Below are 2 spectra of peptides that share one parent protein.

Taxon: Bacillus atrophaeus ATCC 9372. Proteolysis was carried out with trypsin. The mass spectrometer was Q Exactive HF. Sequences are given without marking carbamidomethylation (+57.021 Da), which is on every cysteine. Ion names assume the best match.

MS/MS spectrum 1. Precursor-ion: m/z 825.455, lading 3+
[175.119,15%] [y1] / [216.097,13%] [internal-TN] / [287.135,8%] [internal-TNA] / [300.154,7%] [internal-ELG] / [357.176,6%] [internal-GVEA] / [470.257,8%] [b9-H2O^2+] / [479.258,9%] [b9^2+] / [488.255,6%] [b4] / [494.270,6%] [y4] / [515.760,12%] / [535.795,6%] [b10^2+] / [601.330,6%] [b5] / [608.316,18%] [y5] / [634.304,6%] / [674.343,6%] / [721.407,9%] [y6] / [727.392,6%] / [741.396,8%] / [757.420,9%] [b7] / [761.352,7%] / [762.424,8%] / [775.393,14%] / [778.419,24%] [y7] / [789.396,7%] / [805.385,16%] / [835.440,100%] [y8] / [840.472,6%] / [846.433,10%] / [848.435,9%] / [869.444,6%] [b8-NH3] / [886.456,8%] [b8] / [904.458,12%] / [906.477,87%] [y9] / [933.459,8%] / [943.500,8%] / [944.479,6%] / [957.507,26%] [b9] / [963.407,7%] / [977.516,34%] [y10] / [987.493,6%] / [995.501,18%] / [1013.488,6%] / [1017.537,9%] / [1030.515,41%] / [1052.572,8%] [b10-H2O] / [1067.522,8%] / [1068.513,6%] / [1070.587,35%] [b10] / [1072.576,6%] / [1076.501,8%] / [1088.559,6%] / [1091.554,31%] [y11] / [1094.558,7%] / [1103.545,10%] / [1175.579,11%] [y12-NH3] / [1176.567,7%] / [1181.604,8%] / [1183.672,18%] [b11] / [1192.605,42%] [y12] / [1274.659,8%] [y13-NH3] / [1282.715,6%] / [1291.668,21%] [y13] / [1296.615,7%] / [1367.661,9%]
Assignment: VMKELGVEALIVTNAAGGINTAFR
Conf.: 0.99
Likely also present: LAAGEWIGAYALTEPSAGSDALNAK [z=3] - b7 741.396 | y8 775.393 | y9 846.433 | y10 933.459 | y11 1030.515 | b11 1103.545

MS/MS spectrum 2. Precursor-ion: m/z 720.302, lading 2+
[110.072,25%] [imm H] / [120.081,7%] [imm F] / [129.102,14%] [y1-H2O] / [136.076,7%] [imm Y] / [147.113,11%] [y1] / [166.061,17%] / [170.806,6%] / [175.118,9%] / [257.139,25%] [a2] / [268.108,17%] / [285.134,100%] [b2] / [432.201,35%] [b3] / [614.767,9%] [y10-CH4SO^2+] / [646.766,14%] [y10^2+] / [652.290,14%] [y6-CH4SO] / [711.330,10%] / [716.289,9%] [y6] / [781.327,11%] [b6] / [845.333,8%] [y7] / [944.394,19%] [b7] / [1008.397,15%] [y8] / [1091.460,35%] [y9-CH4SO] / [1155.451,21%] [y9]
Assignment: FHFYEGYSM(+15.99)DK
Conf.: 0.99

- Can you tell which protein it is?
  Purine nucleoside phosphorylase (BATR1942_10025, A0ABN3ZAJ5).

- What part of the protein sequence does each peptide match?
  FHFYEGYSMDK (80-90), VMKELGVEALIVTNAAGGINTAFR (97-120).

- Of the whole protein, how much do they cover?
  13%, that is 35 of 271 residues.